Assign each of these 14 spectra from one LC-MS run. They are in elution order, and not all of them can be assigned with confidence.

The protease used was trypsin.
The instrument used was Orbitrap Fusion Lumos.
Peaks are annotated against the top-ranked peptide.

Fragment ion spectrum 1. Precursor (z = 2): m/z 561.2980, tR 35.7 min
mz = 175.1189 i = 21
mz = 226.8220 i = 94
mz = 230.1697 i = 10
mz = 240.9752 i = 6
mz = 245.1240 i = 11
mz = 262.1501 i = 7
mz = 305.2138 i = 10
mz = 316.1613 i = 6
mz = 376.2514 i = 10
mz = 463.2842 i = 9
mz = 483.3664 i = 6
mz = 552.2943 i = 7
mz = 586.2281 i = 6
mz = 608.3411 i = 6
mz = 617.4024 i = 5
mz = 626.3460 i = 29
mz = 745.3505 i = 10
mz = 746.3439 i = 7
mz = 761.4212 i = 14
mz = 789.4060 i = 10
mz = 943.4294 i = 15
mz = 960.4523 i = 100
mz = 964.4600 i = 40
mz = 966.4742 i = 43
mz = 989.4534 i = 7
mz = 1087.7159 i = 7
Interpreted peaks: 175.1189 is y1; 245.1240 is y2-NH3; 262.1501 is y2; 305.2138 is cleaved tag; 316.1613 is y3-NH3; 376.2514 is b1; 463.2842 is b2; 552.2943 is parent-H2O 2+; 608.3411 is b3-H2O; 626.3460 is b3; 746.3439 is y6; 789.4060 is b4
Ranking:
* [TMTpro]-ASYYASR - 0.99
Theoretical neutral mass: 1120.5838 Da | Error: -2.1 ppm | Bonds covered: 6 of 6 | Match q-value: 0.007

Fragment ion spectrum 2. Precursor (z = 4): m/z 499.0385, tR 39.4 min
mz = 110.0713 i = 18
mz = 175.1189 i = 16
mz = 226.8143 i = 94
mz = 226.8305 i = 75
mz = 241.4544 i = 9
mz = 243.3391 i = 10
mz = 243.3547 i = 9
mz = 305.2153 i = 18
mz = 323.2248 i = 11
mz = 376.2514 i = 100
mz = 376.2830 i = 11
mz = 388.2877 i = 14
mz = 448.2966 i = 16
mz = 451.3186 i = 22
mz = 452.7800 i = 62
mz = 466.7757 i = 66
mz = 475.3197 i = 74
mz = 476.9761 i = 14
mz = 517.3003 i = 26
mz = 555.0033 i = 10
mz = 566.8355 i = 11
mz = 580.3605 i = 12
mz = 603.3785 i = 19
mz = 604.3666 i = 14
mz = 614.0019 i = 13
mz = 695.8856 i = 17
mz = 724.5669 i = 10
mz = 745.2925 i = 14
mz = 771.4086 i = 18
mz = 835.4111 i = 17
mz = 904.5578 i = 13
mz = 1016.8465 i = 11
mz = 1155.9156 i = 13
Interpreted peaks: 175.1189 is y1; 305.2153 is cleaved tag; 376.2514 is b1; 452.7800 is y5 2+; 475.3197 is b2; 517.3003 is y6 2+; 566.8355 is y7 2+; 603.3785 is b3; 695.8856 is y10 2+; 904.5578 is y5
Ranking:
* [TMTpro]-AVQSGNVEPEK[TMTpro]AR - 0.99
Theoretical neutral mass: 1992.1249 Da | Error: -0.0 ppm | Bonds covered: 7 of 12 | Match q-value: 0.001

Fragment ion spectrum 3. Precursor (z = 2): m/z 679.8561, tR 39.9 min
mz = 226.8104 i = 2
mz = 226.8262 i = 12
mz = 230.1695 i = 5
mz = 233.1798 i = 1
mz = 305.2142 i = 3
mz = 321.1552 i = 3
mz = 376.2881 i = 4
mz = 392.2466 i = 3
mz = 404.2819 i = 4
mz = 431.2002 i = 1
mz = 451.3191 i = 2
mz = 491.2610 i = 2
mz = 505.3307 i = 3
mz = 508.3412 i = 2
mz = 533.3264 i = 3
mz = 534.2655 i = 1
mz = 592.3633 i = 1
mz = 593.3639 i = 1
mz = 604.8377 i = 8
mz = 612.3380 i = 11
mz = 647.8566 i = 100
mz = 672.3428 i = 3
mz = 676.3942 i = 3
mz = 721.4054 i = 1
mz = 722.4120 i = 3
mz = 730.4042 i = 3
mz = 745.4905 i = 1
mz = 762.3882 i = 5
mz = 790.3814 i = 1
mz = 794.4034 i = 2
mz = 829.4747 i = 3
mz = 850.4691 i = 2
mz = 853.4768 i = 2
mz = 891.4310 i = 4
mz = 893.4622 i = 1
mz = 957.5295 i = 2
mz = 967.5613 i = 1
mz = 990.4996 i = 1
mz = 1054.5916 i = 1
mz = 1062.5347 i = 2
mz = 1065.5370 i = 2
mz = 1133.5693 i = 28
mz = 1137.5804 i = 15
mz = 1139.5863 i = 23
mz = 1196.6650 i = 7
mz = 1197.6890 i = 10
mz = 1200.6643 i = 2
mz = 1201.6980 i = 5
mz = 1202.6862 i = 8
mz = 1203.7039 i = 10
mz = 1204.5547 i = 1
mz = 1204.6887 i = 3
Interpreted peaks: 305.2142 is cleaved tag; 321.1552 is y2-NH3; 376.2881 is a1; 404.2819 is b1; 505.3307 is a2; 533.3264 is b2; 647.8566 is parent-CH4SO 2+; 730.4042 is b4-CH4SO; 762.3882 is y6-CH4SO; 794.4034 is b4; 829.4747 is b5-CH4SO; 891.4310 is y7-CH4SO; 893.4622 is b5; 957.5295 is b6-CH4SO
Ranking:
* [TMTpro]-VEM[Oxidation]NVQYR - 0.90
Theoretical neutral mass: 1357.6985 Da | Error: -0.6 ppm | Bonds covered: 4 of 7 | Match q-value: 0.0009

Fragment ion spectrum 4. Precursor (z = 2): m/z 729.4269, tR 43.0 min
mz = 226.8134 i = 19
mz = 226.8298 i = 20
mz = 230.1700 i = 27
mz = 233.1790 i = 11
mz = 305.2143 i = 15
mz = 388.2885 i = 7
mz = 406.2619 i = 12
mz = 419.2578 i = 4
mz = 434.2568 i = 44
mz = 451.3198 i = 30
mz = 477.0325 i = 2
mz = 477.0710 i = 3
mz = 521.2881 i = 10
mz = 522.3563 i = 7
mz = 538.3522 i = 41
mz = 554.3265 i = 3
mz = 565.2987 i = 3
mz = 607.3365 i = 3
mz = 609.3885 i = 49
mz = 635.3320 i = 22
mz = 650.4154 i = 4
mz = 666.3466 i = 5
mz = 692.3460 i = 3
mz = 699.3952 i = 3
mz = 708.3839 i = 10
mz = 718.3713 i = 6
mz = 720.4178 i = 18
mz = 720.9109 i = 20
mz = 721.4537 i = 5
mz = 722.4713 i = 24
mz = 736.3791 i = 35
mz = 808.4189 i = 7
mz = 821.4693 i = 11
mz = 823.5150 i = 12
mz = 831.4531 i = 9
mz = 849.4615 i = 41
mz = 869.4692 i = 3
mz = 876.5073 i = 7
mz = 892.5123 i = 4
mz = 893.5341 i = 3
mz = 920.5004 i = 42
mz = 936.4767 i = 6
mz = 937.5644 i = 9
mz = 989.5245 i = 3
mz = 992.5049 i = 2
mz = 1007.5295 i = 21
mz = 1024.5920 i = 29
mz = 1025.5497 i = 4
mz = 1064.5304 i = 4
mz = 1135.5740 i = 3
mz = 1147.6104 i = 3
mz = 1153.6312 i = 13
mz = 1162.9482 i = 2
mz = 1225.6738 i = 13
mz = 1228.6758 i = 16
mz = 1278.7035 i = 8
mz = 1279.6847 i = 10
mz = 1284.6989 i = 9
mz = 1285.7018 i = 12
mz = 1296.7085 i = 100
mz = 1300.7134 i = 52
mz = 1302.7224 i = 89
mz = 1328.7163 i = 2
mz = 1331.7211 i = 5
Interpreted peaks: 305.2143 is cleaved tag; 406.2619 is a1; 434.2568 is b1; 451.3198 is y1; 521.2881 is b2; 538.3522 is y2; 607.3365 is a3; 609.3885 is y3; 635.3320 is b3; 708.3839 is a4; 718.3713 is b4-H2O; 720.4178 is parent-H2O 2+; 720.9109 is parent-NH3 2+; 722.4713 is y4; 736.3791 is b4; 821.4693 is a5; 823.5150 is y5; 831.4531 is b5-H2O; 849.4615 is b5; 920.5004 is b6; 937.5644 is y6; 989.5245 is b7-H2O; 1007.5295 is b7; 1024.5920 is y7
Ranking:
* [TMTpro]-ESNTLASK[TMTpro] - 0.99
Theoretical neutral mass: 1456.8383 Da | Error: +0.7 ppm | Bonds covered: 7 of 7 | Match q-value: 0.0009
Likely co-fragmented peptide: [TMTpro]-EMTAAQAK[TMTpro] (2+, m/z 729.42): 522.3563 is y2; 565.2987 is b2; 650.4154 is y3; 666.3466 is b3; 721.4537 is y4; 808.4189 is b5; 893.5341 is y6; 936.4767 is b6

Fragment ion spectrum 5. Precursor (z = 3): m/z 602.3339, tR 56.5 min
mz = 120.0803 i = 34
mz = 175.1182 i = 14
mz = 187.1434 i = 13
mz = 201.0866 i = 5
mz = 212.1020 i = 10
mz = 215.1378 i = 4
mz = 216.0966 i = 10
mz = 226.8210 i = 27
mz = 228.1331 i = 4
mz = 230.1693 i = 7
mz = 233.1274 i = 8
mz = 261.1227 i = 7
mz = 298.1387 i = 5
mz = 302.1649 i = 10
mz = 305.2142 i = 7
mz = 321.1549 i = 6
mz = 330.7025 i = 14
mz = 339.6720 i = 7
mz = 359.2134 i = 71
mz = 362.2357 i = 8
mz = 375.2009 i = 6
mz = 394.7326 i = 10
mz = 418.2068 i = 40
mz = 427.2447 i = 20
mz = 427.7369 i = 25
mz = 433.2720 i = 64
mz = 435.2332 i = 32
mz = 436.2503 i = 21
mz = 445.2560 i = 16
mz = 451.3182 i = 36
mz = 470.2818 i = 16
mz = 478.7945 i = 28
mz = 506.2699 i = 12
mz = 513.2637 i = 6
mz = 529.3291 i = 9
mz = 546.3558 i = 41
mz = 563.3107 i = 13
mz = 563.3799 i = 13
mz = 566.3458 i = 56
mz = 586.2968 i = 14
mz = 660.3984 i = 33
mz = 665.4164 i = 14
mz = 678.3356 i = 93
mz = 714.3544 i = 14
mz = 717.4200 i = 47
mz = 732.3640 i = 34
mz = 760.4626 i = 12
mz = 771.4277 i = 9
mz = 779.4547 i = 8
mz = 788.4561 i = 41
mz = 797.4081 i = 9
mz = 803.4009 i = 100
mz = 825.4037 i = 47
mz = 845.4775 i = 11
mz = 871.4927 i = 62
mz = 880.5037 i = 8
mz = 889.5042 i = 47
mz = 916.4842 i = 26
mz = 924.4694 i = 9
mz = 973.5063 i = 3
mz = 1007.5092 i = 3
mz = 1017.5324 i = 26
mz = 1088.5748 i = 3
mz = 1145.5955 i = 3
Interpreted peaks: 175.1182 is y1; 187.1434 is internal-TI-CO; 201.0866 is internal-AE; 215.1378 is internal-TI; 228.1331 is internal-LN; 233.1274 is internal-PY-CO; 261.1227 is internal-PY; 298.1387 is internal-AEP; 302.1649 is y5 2+; 305.2142 is cleaved tag; 321.1549 is y2-NH3; 418.2068 is y3-NH3; 433.2720 is b1; 435.2332 is y3; 506.2699 is y4; 529.3291 is b2-NH3; 546.3558 is b2; 586.2968 is y5-NH3; 660.3984 is b3; 714.3544 is y6-H2O; 717.4200 is b4; 732.3640 is y6; 760.4626 is a5; 771.4277 is b5-NH3; 788.4561 is b5; 803.4009 is y7; 871.4927 is b6-H2O; 889.5042 is b6; 916.4842 is y8; 1017.5324 is y9; 1088.5748 is y10; 1145.5955 is y11
Ranking:
* [TMTpro]-QLNGATIAEPAPYR - 0.99
Theoretical neutral mass: 1803.9804 Da | Error: -0.3 ppm | Bonds covered: 12 of 13 | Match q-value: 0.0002
Likely co-fragmented peptide: [TMTpro]-GSNDFVTNVDK[TMTpro] (3+, m/z 602.00): 451.3182 is y1; 563.3107 is b3; 566.3458 is y2; 665.4164 is y3; 678.3356 is b4; 779.4547 is y4; 825.4037 is b5; 880.5037 is y5; 924.4694 is b6

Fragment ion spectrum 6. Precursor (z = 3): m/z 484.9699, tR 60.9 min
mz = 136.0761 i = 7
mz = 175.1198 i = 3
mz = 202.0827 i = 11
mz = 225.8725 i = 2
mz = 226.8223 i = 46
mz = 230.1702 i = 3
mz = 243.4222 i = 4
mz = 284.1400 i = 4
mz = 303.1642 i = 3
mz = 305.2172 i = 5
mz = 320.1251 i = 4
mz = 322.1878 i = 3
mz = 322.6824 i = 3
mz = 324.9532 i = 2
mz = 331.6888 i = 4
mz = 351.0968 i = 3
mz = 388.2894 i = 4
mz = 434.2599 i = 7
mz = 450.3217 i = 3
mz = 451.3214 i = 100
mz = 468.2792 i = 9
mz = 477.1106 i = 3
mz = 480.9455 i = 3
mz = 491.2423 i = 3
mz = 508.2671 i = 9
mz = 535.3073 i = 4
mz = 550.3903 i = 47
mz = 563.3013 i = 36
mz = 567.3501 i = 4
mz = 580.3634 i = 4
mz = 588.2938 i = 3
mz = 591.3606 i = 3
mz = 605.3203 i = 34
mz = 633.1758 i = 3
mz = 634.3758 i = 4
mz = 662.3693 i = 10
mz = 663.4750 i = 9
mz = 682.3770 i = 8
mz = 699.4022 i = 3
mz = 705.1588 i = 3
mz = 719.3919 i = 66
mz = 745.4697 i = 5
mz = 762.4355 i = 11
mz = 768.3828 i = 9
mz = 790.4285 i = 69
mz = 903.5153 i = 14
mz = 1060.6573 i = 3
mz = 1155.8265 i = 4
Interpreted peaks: 305.2172 is cleaved tag; 434.2599 is b1; 451.3214 is y1; 535.3073 is a2; 550.3903 is y2; 563.3013 is b2; 634.3758 is a3; 662.3693 is b3; 663.4750 is y3; 719.3919 is b4; 762.4355 is a5; 790.4285 is b5; 903.5153 is b6
Ranking:
* [TMTpro]-EEVGALVK[TMTpro] - 0.99
Theoretical neutral mass: 1451.8845 Da | Error: +2.3 ppm | Bonds covered: 7 of 7 | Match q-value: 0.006

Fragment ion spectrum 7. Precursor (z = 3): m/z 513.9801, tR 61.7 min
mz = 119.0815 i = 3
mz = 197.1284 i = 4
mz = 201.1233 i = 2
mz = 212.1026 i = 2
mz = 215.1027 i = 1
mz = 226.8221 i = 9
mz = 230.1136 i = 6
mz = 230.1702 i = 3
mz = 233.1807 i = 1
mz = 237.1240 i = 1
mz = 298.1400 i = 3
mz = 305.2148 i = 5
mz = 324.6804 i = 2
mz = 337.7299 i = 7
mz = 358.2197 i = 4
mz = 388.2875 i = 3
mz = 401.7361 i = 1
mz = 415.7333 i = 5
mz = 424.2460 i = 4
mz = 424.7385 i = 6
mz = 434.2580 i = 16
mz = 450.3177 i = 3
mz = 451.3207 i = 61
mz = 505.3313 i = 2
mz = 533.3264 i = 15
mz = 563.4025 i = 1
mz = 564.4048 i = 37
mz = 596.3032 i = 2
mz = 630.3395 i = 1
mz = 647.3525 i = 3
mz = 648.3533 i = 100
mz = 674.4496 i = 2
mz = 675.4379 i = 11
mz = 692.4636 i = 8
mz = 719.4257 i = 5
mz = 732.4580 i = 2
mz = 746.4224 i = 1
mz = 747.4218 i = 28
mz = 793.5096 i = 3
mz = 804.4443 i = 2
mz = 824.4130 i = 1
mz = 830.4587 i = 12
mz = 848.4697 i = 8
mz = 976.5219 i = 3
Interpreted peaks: 201.1233 is internal-VT; 212.1026 is internal-TQ-H2O; 215.1027 is internal-VD; 230.1136 is internal-TQ; 305.2148 is cleaved tag; 434.2580 is b1; 451.3207 is y1; 505.3313 is a2; 533.3264 is b2; 564.4048 is y2; 630.3395 is b3-H2O; 648.3533 is b3; 674.4496 is y3-H2O; 675.4379 is y3-NH3; 692.4636 is y3; 719.4257 is a4; 747.4218 is b4; 793.5096 is y4; 830.4587 is b5-H2O; 848.4697 is b5; 976.5219 is b6
Ranking:
* [TMTpro]-EVDVTQLK[TMTpro] - 0.99
Theoretical neutral mass: 1538.9165 Da | Error: +1.3 ppm | Bonds covered: 7 of 7 | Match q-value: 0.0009

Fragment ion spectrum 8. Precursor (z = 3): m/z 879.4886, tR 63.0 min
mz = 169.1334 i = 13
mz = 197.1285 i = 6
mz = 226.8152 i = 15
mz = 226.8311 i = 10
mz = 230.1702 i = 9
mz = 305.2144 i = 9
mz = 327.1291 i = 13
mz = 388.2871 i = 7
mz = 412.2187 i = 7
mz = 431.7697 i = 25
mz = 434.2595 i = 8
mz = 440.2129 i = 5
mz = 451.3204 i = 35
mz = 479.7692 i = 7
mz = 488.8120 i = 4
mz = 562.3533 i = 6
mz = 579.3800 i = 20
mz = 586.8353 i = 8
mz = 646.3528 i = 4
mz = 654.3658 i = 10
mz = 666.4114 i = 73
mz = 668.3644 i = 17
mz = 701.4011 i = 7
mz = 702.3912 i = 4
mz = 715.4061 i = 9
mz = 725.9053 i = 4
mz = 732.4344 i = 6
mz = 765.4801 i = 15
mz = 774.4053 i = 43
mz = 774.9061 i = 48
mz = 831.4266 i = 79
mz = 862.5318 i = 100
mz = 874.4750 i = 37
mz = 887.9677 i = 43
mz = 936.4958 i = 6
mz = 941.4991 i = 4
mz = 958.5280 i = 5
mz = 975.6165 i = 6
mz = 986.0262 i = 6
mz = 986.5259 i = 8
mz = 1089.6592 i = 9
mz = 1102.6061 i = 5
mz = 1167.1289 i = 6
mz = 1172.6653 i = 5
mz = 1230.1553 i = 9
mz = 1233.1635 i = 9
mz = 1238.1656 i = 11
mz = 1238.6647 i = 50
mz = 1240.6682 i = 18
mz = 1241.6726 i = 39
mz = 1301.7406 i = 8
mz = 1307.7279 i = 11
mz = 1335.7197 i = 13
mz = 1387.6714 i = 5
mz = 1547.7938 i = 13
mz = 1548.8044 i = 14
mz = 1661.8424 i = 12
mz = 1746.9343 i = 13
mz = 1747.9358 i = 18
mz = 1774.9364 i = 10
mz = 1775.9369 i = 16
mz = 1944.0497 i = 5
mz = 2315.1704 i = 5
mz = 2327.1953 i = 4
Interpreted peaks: 169.1334 is internal-PV-CO; 197.1285 is internal-PV; 305.2144 is cleaved tag; 327.1291 is internal-PDN; 412.2187 is internal-PVSQ; 431.7697 is y5 2+; 434.2595 is b1; 440.2129 is internal-PDNL; 451.3204 is y1; 479.7692 is b6 2+; 562.3533 is y2-NH3; 579.3800 is y2; 586.8353 is b8 2+; 666.4114 is y3; 668.3644 is b9 2+; 715.4061 is b4-NH3; 732.4344 is b4; 765.4801 is y4; 774.4053 is b11 2+; 774.9061 is b11 2+ M+1; 831.4266 is b12 2+; 862.5318 is y5; 887.9677 is b13 2+; 936.4958 is b14 2+; 941.4991 is b6-NH3; 958.5280 is b6; 975.6165 is y6; 986.0262 is b15 2+; 986.5259 is b15 2+ M+1; 1089.6592 is y7; 1172.6653 is b8; 1301.7406 is y9; 1307.7279 is a9; 1335.7197 is b9; 1547.7938 is b11; 1548.8044 is b11 M+1; 1661.8424 is b12; 1746.9343 is a13; 1747.9358 is a13 M+1; 1774.9364 is b13; 1775.9369 is b13 M+1
Ranking:
* [TMTpro]-EAARPEITYPDNLPVSQK[TMTpro] - 0.99
Theoretical neutral mass: 2635.4467 Da | Error: -1.0 ppm | Bonds covered: 12 of 17 | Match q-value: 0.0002

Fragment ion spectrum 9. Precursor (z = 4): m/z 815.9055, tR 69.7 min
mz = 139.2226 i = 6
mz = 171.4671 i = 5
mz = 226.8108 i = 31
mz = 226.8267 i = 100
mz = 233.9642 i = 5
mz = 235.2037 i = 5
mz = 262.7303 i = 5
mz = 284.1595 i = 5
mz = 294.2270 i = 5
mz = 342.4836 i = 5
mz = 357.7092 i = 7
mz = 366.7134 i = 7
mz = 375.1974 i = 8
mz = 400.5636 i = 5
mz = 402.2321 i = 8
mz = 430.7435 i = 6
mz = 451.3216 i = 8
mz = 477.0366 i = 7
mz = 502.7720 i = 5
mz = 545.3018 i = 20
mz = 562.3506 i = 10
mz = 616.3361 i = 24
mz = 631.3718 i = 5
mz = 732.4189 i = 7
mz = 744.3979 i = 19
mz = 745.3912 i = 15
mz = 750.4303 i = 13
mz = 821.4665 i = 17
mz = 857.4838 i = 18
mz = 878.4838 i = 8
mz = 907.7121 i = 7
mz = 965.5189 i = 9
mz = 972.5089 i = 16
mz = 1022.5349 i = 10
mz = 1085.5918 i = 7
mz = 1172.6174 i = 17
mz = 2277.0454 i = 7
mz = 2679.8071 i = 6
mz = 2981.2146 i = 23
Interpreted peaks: 375.1974 is y3; 545.3018 is y5; 562.3506 is b3; 616.3361 is y6; 631.3718 is b4-H2O; 732.4189 is b5-H2O; 744.3979 is y7; 750.4303 is b5; 821.4665 is b6; 857.4838 is y8; 878.4838 is b7; 965.5189 is b8; 972.5089 is y9; 1022.5349 is b9; 1085.5918 is y10; 1172.6174 is y11
Ranking:
* [TMTpro]-VGTSTAGSGM[Oxidation]TFSPSQNGTSLDLQAGLEAR - 0.90
Theoretical neutral mass: 3259.5951 Da | Error: -0.7 ppm | Bonds covered: 14 of 29 | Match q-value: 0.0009

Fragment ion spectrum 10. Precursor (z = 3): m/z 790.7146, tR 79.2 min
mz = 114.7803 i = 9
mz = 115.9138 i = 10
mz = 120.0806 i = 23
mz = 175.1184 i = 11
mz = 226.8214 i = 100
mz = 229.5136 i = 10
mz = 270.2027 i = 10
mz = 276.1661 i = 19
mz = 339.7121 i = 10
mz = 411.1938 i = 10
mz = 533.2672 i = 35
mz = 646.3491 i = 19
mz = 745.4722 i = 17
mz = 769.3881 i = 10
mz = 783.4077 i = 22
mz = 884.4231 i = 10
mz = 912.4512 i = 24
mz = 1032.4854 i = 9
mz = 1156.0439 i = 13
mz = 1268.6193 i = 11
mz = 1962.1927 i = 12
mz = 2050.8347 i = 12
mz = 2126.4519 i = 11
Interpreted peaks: 120.0806 is F immonium; 175.1184 is y1; 276.1661 is y2; 533.2672 is y5; 646.3491 is y6; 769.3881 is parent-CH4SO 3+; 783.4077 is y7; 884.4231 is b5; 912.4512 is y8; 1268.6193 is y11
Ranking:
* [TMTpro]-M[Oxidation]LDM[Oxidation]GFAQDIEHIAGETR - 0.90
Theoretical neutral mass: 2369.1316 Da | Error: -4.1 ppm | Bonds covered: 8 of 17 | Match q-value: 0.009

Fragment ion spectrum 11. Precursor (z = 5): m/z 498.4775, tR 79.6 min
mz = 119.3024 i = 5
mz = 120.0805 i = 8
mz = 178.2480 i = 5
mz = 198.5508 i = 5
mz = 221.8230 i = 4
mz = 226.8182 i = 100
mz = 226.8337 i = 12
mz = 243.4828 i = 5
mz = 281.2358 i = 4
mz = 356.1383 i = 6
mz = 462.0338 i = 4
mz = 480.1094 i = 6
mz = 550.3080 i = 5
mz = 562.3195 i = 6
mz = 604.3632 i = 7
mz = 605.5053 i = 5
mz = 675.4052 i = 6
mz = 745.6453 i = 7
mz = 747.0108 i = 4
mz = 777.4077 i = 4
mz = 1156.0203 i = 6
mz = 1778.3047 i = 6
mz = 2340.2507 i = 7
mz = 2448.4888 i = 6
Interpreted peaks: 120.0805 is F immonium; 550.3080 is y6 2+; 562.3195 is b2; 675.4052 is b3; 777.4077 is y10 2+
Ranking:
* [TMTpro]-EQIIFPEIDYDK[TMTpro]VDR - 0.90
Theoretical neutral mass: 2487.3506 Da | Error: +0.2 ppm | Bonds covered: 4 of 14 | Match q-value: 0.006

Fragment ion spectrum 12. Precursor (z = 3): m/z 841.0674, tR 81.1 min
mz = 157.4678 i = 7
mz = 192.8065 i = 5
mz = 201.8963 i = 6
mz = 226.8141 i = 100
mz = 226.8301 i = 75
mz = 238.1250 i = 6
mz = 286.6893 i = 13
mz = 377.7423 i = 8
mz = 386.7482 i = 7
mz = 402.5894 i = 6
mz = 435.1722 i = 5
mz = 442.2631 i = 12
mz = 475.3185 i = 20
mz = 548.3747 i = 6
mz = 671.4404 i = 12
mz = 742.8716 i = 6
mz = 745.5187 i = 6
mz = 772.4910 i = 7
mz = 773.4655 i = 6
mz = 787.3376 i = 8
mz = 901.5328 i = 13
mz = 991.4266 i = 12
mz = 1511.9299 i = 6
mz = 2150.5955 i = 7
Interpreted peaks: 475.3185 is b2; 671.4404 is b4; 772.4910 is b5; 787.3376 is y7-CH4SO; 901.5328 is b6; 991.4266 is y9-CH4SO
Ranking:
* [TMTpro]-GLPVTEVSDYTGFPEMM[Oxidation]DGR - 0.35
* [TMTpro]-GLPVTEVSDYTGFPEM[Oxidation]MDGR - 0.25
* something unlisted - 0.40
Localization is not certain.

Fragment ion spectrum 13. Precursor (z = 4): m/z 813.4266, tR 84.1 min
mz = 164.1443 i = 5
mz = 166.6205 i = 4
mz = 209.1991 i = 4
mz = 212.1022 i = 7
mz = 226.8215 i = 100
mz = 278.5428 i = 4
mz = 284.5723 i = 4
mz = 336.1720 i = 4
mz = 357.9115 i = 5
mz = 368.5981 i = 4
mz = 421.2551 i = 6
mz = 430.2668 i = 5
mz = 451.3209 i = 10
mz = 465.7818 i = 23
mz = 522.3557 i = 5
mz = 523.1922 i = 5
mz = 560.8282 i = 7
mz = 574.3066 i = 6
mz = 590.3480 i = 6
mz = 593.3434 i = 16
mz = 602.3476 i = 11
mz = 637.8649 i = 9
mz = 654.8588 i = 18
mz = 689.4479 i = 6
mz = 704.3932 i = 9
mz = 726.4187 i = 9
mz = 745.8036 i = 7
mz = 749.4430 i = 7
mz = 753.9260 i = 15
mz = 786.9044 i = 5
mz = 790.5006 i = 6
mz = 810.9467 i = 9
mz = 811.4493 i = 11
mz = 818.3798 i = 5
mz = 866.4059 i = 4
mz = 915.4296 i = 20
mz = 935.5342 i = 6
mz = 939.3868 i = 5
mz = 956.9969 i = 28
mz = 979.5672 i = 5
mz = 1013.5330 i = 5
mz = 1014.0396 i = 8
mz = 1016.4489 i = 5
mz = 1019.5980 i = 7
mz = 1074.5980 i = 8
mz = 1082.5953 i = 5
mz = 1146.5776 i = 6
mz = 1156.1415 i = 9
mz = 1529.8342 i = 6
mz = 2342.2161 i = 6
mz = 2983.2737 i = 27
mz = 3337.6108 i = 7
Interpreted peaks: 574.3066 is y4; 590.3480 is b3; 654.8588 is b9 2+; 704.3932 is b10 2+; 753.9260 is b11 2+; 810.9467 is b12 2+; 811.4493 is b12 2+ M+1; 818.3798 is y6; 915.4296 is y7; 956.9969 is b14 2+; 1013.5330 is b15 2+; 1014.0396 is b15 2+ M+1; 1074.5980 is b7
Ranking:
* [TMTpro]-GLDIEELPHVVNYELPNVPEDYVHR - 0.90
Theoretical neutral mass: 3249.6631 Da | Error: +4.4 ppm | Bonds covered: 11 of 24 | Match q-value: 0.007

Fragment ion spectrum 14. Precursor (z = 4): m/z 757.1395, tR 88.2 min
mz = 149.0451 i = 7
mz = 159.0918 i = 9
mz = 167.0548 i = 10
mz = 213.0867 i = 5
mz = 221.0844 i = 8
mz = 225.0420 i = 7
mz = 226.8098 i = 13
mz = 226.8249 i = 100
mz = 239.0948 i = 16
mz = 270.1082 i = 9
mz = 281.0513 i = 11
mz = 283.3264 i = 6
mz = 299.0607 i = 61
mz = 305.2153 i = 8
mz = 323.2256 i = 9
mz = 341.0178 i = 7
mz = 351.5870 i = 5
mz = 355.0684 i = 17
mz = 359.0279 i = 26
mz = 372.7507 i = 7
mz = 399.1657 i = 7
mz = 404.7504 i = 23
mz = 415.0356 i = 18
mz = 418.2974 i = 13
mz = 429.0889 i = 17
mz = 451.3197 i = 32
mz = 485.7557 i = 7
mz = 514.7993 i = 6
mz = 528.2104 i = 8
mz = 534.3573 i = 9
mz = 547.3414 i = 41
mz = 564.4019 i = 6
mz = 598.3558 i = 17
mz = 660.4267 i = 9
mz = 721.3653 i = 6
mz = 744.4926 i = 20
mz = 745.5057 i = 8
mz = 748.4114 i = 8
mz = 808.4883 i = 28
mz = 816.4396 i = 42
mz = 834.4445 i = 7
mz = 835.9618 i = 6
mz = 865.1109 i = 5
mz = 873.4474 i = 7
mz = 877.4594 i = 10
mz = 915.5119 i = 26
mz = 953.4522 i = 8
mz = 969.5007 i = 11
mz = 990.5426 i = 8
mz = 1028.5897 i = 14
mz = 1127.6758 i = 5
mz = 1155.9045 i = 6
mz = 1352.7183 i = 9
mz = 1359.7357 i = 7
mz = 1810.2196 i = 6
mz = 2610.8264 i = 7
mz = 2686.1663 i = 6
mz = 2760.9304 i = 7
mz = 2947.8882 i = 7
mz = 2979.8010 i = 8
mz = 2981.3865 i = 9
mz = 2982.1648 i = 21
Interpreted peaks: 159.0918 is W immonium; 270.1082 is internal-PGD; 305.2153 is cleaved tag; 372.7507 is y4-CH4SO 2+; 399.1657 is internal-PDW; 404.7504 is y4 2+; 418.2974 is b1; 451.3197 is y1; 528.2104 is internal-PDWE; 534.3573 is y2-CH4SO; 547.3414 is b2; 598.3558 is y2; 744.4926 is y4-CH4SO; 808.4883 is y4; 816.4396 is b5; 915.5119 is b6; 1028.5897 is b7; 1127.6758 is b8
Ranking:
* [TMTpro]-IEPGDVLVTDMTDPDWEPIM[Oxidation]K[TMTpro] - 0.90
Theoretical neutral mass: 3024.5321 Da | Error: -1.1 ppm | Bonds covered: 9 of 20 | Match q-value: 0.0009